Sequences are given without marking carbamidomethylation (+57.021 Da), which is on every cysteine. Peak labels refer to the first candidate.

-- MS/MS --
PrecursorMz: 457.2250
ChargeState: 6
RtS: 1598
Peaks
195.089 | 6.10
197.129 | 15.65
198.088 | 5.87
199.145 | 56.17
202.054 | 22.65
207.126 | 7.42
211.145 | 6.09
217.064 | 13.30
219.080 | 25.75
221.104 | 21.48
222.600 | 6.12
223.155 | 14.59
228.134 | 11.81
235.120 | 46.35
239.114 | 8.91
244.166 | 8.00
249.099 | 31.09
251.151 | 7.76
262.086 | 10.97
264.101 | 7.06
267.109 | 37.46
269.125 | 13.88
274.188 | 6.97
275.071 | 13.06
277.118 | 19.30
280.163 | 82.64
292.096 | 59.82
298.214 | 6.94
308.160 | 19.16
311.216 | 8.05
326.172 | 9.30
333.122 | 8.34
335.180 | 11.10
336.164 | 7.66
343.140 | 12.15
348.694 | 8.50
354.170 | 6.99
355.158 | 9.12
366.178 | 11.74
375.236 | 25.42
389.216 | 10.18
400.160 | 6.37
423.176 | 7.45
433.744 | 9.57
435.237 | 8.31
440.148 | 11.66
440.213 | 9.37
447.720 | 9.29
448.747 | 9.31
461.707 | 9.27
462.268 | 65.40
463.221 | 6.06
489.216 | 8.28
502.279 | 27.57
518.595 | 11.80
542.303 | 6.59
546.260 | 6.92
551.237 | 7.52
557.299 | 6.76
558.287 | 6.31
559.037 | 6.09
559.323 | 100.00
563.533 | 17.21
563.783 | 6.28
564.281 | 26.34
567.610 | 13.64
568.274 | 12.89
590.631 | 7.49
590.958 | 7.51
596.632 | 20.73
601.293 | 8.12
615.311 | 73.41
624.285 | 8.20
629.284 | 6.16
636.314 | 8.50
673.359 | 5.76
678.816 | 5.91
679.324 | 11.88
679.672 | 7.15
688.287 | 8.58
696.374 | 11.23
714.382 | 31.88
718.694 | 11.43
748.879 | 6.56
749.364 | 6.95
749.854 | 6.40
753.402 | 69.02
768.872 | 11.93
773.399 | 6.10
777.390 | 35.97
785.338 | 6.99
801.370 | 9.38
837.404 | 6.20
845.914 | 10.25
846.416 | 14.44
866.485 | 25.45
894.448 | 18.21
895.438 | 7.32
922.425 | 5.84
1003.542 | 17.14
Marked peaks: 274.188 [y2 +VR], 375.236 [y3 +T], 462.268 [y4 +S], 559.323 [y5 +P], 280.163 [y5^2+], 696.374 [y6 +H], 348.694 [y6^2+], 753.402 [y7 +G], 866.485 [y8 +I], 433.744 [y8^2+], 1003.542 [y9 +H], 502.279 [y9^2+], 748.879 [y14^2+], 777.390 [y15^2+ +G], 518.595 [y15^3+], 845.914 [y16^2+ +H], 564.281 [y16^3+], 894.448 [y17^2+ +P], 596.632 [y17^3+], 447.720 [y25^6+], 228.134 [b3 +GVA], 489.216 [b5 +M(ox)N], 678.816 [b14^2+], 542.303 [y5-NH3], 557.299 [y10-H2O^2+], 768.872 [y15-NH3^2+], 837.404 [y16-NH3^2+], 308.160 [PVE-H2O internal], 326.172 [PVE internal], 333.122 [AM(ox)N internal], 366.178 [VEH internal], 440.213 [NPVE internal], 846.416 [y16^2+ M+1]
Best hit: GVAM(ox)NPVEHPHGGGNHQHIGHPSTVR [near certain]
Formula: C115H176N42O35S
Calculated monoisotopic mass: 2737.3004 Da
Error: +2.2 ppm
Intensity explained: 44%
Bond coverage: 16 of 25
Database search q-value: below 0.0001
Organism: Caenorhabditis elegans
Observed mass: 2737.306 Da
Another precursor seems to contribute: VVVPENQK [z=2] - 199.145 [b2], 298.214 [b3], 389.216 [y3], 615.311 [y5], 714.382 [y6]

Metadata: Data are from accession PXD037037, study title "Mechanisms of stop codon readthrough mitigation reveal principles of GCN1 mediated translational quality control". Species in the dataset: Caenorhabditis elegans and Homo sapiens. The protein sample was treated with trypsin for digestion. The peptide ions were fragmented by HCD; the mass spectrometer was Q Exactive HF.